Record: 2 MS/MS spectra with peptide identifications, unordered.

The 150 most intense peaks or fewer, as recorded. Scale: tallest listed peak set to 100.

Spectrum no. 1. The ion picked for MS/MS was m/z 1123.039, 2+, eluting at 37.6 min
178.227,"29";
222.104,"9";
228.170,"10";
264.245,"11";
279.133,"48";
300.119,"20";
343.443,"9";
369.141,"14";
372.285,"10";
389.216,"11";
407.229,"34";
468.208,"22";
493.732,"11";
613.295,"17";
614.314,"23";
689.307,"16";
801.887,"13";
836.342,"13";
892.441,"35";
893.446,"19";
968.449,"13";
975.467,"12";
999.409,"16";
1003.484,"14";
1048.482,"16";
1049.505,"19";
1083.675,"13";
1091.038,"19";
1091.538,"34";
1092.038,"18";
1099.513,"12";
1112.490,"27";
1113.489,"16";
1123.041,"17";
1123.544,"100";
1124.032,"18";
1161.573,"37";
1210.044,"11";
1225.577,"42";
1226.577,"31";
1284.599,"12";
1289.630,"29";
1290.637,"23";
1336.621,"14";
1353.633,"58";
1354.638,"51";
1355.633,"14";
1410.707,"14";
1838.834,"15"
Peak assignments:
279.133 → y2
407.229 → y3
892.441 → y8
689.307 → b7
836.342 → b8
999.409 → b9
1112.490 → b10
1225.577 → b11
613.295 → b11^2
1353.633 → b12
1838.834 → b17
389.216 → y3-H2O
1161.573 → b11-CH4SO
1289.630 → b12-CH4SO
1336.621 → b12-NH3
975.467 → b18-NH3^2
1091.038 → precursor-CH4SO^2
1123.041 → precursor^2
228.170 → int VK
300.119 → int PDS
614.314 → int PDSSVK
893.446 → y8 isotope
1091.538 → precursor-CH4SO^2 isotope
1092.038 → precursor-CH4SO^2 2nd isotope
1113.489 → b10 isotope
1226.577 → b11 isotope
1290.637 → b12-CH4SO isotope
1354.638 → b12 isotope
1355.633 → b12 2nd isotope
First choice: KGGETSEM[Oxidation]YLIQPDSSVKPY [0.90]
Share of listed intensity explained: 66%; Bond coverage: 8 of 19; Neutral mass: 2244.063 Da

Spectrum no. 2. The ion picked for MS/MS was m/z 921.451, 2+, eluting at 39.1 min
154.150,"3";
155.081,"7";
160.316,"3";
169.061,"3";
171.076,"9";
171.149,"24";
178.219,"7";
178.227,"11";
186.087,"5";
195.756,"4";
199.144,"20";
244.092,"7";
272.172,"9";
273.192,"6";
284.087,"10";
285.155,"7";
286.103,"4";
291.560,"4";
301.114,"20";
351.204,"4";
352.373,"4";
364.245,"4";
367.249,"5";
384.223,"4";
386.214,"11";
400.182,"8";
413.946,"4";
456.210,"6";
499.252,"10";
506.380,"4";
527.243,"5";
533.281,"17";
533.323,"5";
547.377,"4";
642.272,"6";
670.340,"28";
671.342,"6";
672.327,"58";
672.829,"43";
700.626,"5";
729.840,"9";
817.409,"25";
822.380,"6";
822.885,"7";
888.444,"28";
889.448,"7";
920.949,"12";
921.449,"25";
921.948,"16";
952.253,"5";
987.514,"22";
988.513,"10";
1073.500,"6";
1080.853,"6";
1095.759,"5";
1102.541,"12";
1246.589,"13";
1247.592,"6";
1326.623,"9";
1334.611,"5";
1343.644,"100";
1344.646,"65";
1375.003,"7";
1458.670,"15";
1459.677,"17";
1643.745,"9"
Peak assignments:
272.172 → y2
386.214 → y3
533.281 → y4
670.340 → y5
817.409 → y6
888.444 → y7
987.514 → y8
1102.541 → y9
1246.589 → y11
1343.644 → y12
672.327 → y12^2
1458.670 → y13
729.840 → y13^2
1643.745 → y15
822.380 → y15^2
199.144 → b2
384.223 → b4
499.252 → b5
1326.623 → y12-NH3
171.149 → a2
921.449 → precursor^2
155.081 → int PG
186.087 → int GQ
244.092 → int QD
285.155 → int VGQ
301.114 → int GQD
400.182 → int VGQD
456.210 → int PGSDV
527.243 → int PGSDVA
671.342 → y5 isotope
672.829 → y12^2 isotope
822.885 → y15^2 isotope
889.448 → y7 isotope
921.948 → precursor^2 isotope
988.513 → y8 isotope
1247.592 → y11 isotope
1344.646 → y12 isotope
1459.677 → y13 isotope
First choice: VVGQDPGSDVAFHFNPR [0.99]
Share of listed intensity explained: 82%; Bond coverage: 12 of 16; Neutral mass: 1840.887 Da

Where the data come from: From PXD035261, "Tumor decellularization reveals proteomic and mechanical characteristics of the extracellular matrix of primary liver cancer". Organism(s): Homo sapiens. Cleavage enzyme: trypsin. Mass spectrometer: Orbitrap Fusion Lumos. Fragmentation method: HCD.